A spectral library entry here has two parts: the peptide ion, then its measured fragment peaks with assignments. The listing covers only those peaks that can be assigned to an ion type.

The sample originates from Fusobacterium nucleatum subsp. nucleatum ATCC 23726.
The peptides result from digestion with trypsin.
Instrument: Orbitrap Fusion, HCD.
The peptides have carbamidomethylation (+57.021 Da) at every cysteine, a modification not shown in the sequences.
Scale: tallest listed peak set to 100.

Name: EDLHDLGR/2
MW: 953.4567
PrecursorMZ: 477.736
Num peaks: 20
102.06 13 a1
110.07 70 imm H
112.09 7 imm R-NH3
158.09 15 y1-NH3
175.12 67 y1
215.11 11 y2-NH3
217.08 8 a2
227.07 16 b2-H2O
232.14 15 y2
245.08 21 b2
299.16 93 y5^2
345.23 75 y3
355.70 14 y6^2
366.18 23 int DLH
443.23 7 y4-NH3
460.25 100 y4
468.73 15 precursor-H2O^2
592.24 11 b5-H2O
597.31 44 y5
710.40 9 y6
P(correct): 99%

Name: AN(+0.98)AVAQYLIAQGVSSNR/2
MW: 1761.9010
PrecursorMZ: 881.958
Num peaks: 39
143.12 11 int AV-CO
159.08 17 a2
171.11 14 int AV
175.12 21 y1
186.09 13 int QG
187.07 17 b2
200.10 16 int AQ
230.11 11 a3
242.15 9 int AVA
257.12 11 int AQG
258.11 39 b3
277.16 8 int YL
286.14 17 int N(+0.98)AV
292.13 8 int QY
299.17 10 int VAQ
329.18 38 a4
339.17 9 b4-H2O
357.18 30 b4
363.17 16 int AQY
376.19 8 y3
400.22 10 a5
405.21 10 int QYL
428.22 8 b5
463.23 22 y4
476.25 10 int AQYL
538.26 18 b6-H2O
556.27 9 b6
562.29 8 y5
619.32 39 y6
730.35 8 y7-NH3
747.38 28 y7
818.41 100 y8
931.50 76 y9
1044.58 66 y10
1207.65 68 y11
1318.68 11 y12-NH3
1335.70 43 y12
1389.72 8 y13-NH3
1406.74 52 y13
P(correct): 95%

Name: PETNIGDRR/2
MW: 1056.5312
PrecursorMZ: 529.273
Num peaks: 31
112.09 15 imm R-NH3
157.11 8 y1-H2O
158.09 8 y1-NH3
175.12 100 y1
199.11 64 a2
227.10 57 b2
313.21 21 y2-H2O
314.19 20 y2-NH3
328.15 19 b3
331.22 72 y2
365.70 7 y6^2
416.23 60 y7^2
442.19 21 b4
471.75 21 y8-H2O^2
480.75 14 y8^2
485.26 10 y4-H2O
486.24 25 y4-NH3
503.27 8 y4
520.27 14 precursor-H2O^2
520.76 27 precursor-NH3^2
527.28 11 a5
555.28 12 b5
599.33 10 y5-NH3
713.37 11 y6-NH3
727.33 18 b7
813.43 10 y7-H2O
814.42 33 y7-NH3
831.44 8 y7
883.43 11 b8
942.48 8 y8-H2O
943.46 21 y8-NH3
P(correct): 99%

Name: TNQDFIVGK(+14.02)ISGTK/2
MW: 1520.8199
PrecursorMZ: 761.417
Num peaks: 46
129.10 37 y1-H2O
130.09 15 y1-NH3
147.11 22 y1
173.13 9 int IS-CO
183.11 15 int IS-H2O
198.09 9 b2-H2O
199.07 12 b2-NH3
200.14 33 int GK(+14.02)
201.12 8 int IS
216.10 52 b2
233.17 8 int FI-CO
243.11 13 int NQ
244.09 27 int QD
248.16 8 y2
261.16 7 int FI
263.10 11 int DF
299.21 13 int VGK(+14.02)
305.18 14 y3
327.13 14 b3-NH3
344.16 12 b3
358.14 15 int NQD
376.19 12 int DFI
391.16 16 int QDF
392.22 34 y4
412.29 13 int IVGK(+14.02)
441.17 7 b4-H2O
442.16 24 b4-NH3
459.19 25 b4
505.30 19 y5
532.33 9 y10^2
578.26 7 a5
589.23 11 b5-NH3
606.25 10 b5
644.87 8 y12-H2O^2
645.36 11 y12-NH3^2
647.41 14 y6
686.42 14 y7-H2O
704.43 98 y7
785.49 16 y8-H2O
803.50 100 y8
898.58 7 y9-H2O
916.59 56 y9
1063.65 48 y10
1178.68 35 y11
1289.72 9 y12-NH3
1306.74 11 y12
P(correct): 90%

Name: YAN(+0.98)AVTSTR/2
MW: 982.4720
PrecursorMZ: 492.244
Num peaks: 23
112.09 2 imm R-NH3
136.08 100 imm Y
143.12 2 int AV-CO
158.09 5 y1-NH3
159.08 3 int AN(+0.98)-CO
171.11 2 int AV
175.12 32 y1
187.07 2 int AN(+0.98)
201.12 2 int VT
207.11 18 a2
235.11 6 b2
258.11 2 int AN(+0.98)A
259.14 2 y2-NH3
346.17 2 y3-NH3
350.14 7 b3
363.20 2 y3
446.24 2 y4-H2O
447.22 2 y4-NH3
464.25 12 y4
563.32 7 y5
634.35 10 y6
749.38 21 y7
820.42 8 y8
P(correct): 99%